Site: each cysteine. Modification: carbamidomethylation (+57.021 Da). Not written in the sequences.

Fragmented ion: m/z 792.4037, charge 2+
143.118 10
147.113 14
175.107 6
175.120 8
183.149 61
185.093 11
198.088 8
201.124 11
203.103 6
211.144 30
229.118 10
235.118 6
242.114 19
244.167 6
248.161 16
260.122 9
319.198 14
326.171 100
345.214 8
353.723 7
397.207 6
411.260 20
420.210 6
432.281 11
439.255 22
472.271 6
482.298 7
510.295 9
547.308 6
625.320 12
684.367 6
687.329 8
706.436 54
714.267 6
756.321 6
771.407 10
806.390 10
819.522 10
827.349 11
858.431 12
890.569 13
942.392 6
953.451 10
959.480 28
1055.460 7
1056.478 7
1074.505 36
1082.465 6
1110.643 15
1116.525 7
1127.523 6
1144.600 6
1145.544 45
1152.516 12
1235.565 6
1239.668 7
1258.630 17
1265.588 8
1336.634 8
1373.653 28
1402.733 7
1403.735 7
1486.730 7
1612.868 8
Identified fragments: [(147.113, "y1"), (183.149, "a2"), (201.124, "int(LD-CO)"), (211.144, "b2"), (229.118, "int(LD)"), (248.161, "y2"), (319.198, "y3"), (326.171, "b3"), (411.260, "a4"), (432.281, "y4"), (439.255, "b4"), (482.298, "a5"), (510.295, "b5"), (547.308, "y5"), (625.320, "b6"), (684.367, "y6"), (687.329, "y13 2+"), (858.431, "y8"), (959.480, "y9"), (1074.505, "y10"), (1127.523, "y11-H2O"), (1145.544, "y11"), (1152.516, "b11"), (1258.630, "y12"), (1336.634, "b13"), (1373.653, "y13"), (1486.730, "y14")]
Candidate: PLDLADTSSHDIATK [near certain, 99%]
Formula: C67H110N18O26; Calculated monoisotopic mass: 1582.7839 Da; Mass error: +5.7 ppm; Bond coverage: 13 of 14; Specificity: one end was not made by the enzyme; Order taken from the database: none

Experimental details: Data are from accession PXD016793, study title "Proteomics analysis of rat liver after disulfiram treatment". The material is from Rattus norvegicus. Liver homogenized in sodium deoxycholate buffer, reduced/alkylated (TCEP, chloroacetamide), trypsin digested, SDB-RPS StageTip cleanup; nanoLC C18 120 min gradient, Q Exactive HF-X DDA top20 HCD positive mode; MaxQuant LFQ. The sample was digested using trypsin. Ions fragmented via HCD.